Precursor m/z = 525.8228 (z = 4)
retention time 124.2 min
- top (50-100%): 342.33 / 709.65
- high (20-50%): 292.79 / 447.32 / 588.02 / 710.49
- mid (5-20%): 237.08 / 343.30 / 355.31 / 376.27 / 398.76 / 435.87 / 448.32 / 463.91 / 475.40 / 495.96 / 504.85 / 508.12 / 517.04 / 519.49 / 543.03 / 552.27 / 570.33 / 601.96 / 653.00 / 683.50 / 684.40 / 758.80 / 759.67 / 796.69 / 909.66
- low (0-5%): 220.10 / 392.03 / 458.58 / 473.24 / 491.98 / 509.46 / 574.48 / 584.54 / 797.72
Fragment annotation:
y1 +K(+229.16): 376.27
y2 +A: 447.32
y3 +H: 584.54
y3++: 292.79
y7++: 463.91
y10++ +LQH: 653.00
b1 +(+229.16)-I: 343.30
b3 +VQ: 570.33
b5 +LL: 796.69
b6 +L: 909.66
b7++ +Q: 519.49
b8++ +H: 588.02
b12++: 758.80
y4++ or b4++: 342.33
b13+++ or b3-H2O: 552.27
y4 or b4: 683.50
b11++ or y11++: 709.65
y2 13C: 448.32
b5 13C: 797.72
Proposed sequence: (+229.16)-IVQLLLQHGADVHAK(+229.16)
Estimated probability: 0.99
Modifications: a TMT 6/10/11-plex tag on the N-terminus and a TMT 6/10/11-plex tag on K15
Elemental formula: C90[13C]8H164N24[15N]2O24
Precursor mass error: +0.0 ppm
Backbone bonds with an ion: 9 of 14
Observed mass: 2099.262 Da
Stretches of unproven order: V2-Q3, G9-V12

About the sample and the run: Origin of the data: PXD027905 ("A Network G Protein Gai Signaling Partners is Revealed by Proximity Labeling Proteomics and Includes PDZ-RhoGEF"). Organism: Homo sapiens. Digestion of the proteins employed trypsin. Acquired on Orbitrap Fusion with CID. Fragment masses are of low resolution, good to about 0.5 m/z.